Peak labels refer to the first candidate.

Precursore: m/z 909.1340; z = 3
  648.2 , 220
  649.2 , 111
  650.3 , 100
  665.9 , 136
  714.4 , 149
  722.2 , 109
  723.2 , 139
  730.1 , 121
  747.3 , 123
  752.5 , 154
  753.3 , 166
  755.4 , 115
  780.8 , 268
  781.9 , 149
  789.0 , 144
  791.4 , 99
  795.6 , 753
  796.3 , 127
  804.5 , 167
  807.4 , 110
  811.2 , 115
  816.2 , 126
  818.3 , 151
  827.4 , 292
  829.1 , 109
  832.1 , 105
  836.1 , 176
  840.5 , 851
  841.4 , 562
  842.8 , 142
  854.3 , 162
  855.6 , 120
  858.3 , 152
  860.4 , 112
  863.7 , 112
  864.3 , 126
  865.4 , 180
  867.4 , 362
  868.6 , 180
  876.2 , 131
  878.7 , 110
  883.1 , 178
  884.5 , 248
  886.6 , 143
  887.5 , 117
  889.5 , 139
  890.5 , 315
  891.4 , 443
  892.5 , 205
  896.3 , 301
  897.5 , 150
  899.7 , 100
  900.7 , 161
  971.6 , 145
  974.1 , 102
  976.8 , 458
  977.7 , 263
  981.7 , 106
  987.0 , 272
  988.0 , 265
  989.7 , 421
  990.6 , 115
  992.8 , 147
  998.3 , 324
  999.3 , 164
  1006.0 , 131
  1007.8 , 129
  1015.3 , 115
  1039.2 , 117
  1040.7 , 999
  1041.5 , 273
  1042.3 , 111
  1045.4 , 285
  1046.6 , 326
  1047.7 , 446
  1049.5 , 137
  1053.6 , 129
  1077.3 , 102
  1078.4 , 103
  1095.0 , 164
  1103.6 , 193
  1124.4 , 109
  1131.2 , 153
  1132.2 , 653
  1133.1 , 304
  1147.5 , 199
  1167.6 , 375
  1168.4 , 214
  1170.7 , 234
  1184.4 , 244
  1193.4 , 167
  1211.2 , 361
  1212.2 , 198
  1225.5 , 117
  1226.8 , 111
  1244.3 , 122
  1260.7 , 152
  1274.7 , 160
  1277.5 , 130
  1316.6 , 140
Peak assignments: 998.3 y10; 1184.4 y12 +SV; 989.7 y20^2+; 1103.6 y22^2+ +LD; 1132.2 y23^2+ +G; 1167.6 y24^2+ +A; 1211.2 y25^2+ +S; 1260.7 y26^2+ +V; 747.3 b8; 1045.4 b11 +GQI; 714.4 b15^2+; 840.5 y17^2+ or y8; 999.3 y10 M+1
Assignment: FGVSAGLDGQIPEVGLSVSAPESSVGHK with an M+1 precursor
Certainty: 60%
Runners-up: other (confidence 40%)
Measured neutral mass: 2724.380 Da (M+1 peak)

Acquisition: Enzyme used for proteolysis: trypsin. Ion dissociation was performed by CID. The fragment scans are low resolution (about ±0.5 m/z).